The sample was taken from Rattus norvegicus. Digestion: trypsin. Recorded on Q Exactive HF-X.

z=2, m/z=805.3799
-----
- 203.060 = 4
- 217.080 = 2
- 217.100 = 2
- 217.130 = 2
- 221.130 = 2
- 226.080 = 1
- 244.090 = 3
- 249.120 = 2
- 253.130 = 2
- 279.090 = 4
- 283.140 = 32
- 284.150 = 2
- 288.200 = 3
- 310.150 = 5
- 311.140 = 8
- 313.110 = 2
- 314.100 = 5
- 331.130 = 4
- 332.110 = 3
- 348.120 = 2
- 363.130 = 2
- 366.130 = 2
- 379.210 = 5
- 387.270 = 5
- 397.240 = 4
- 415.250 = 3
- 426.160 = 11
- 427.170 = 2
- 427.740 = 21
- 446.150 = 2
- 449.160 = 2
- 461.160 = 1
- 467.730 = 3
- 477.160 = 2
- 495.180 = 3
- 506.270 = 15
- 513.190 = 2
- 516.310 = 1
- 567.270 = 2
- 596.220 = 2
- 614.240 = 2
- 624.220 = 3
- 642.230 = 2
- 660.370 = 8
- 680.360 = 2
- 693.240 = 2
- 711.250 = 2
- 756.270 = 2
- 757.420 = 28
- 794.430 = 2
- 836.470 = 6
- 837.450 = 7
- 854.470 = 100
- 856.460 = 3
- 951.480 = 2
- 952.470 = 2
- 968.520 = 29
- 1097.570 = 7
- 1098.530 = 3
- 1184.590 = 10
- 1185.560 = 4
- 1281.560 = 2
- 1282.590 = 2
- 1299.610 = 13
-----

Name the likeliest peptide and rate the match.
FYDSENPPGSEVLR
Confidence in the match: 0.99

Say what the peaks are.
217.08 -> internal SE, 226.08 -> internal EN-H2O, 244.09 -> internal EN, 283.14 -> a2, 288.20 -> y2, 311.14 -> b2, 332.11 -> internal DSE, 348.12 -> internal YDS-H2O, 366.13 -> internal YDS, 379.21 -> y7^2, 387.27 -> y3, 426.16 -> b3, 427.74 -> y8^2, 446.15 -> internal DSEN, 495.18 -> b4-H2O, 513.19 -> b4, 516.31 -> y4, 614.24 -> a5, 624.22 -> b5-H2O, 642.23 -> b5, 660.37 -> y6, 756.27 -> b6, 757.42 -> y7, 836.47 -> y8-H2O, 837.45 -> y8-NH3, 854.47 -> y8, 951.48 -> y9-NH3, 968.52 -> y9, 1097.57 -> y10, 1184.59 -> y11, 1282.59 -> y12-NH3, 1299.61 -> y12

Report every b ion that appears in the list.
b2, b3, b4, b5 and b6.

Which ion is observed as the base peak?
m/z 854.470, ion y8, the last 8 residues (PPGSEVLR), charge 1+.